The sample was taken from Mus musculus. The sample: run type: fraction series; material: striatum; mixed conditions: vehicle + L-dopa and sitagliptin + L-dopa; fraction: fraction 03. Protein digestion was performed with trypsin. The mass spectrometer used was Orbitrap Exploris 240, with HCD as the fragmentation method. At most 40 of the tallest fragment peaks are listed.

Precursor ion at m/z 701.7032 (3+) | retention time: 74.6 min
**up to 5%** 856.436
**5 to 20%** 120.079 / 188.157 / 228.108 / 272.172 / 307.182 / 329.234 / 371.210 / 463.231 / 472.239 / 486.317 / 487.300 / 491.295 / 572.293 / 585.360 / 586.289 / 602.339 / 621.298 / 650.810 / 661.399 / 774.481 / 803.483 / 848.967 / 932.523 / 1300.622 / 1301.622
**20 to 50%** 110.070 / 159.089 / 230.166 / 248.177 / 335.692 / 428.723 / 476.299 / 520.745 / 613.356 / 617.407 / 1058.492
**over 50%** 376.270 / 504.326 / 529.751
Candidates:
#1 [+229.1629]-VFHGADSDIEWLQK[+229.1629], confident
Modified residues: a TMT 6/10/11-plex tag on the N-terminus and a TMT 6/10/11-plex tag on K14; Chemical formula: C91[13C]8H149N21[15N]2O27; Precursor error: -15.4 ppm; Intensity explained: 86%; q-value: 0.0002; Protein match: Exosome complex component 10 (Exosc10, P56960); Taxon: Mus musculus; Precursor neutral mass: 2102.088 Da
Peak annotations: 110.070 = imm(H) | 120.079 = imm(F) | 159.089 = imm(W) | 230.166 = intact tag | 307.182 = b3^2+ | 329.234 = b1 | 335.692 = b4^2+ | 371.210 = b5^2+ | 376.270 = y1 | 428.723 = b6^2+ | 463.231 = b7-18^2+ | 472.239 = b7^2+ | 476.299 = b2 | 486.317 = y2-18 | 487.300 = y2-17 | 504.326 = y2 | 520.745 = b8-18^2+ | 529.751 = b8^2+ | 585.360 = a3 | 586.289 = b9^2+ | 613.356 = b3 | 617.407 = y3 | 650.810 = b10^2+ | 803.483 = y4 | 856.436 = b6 | 932.523 = y5 | 1058.492 = b8 | 1300.622 = b10 | 1301.622 = b10 isotope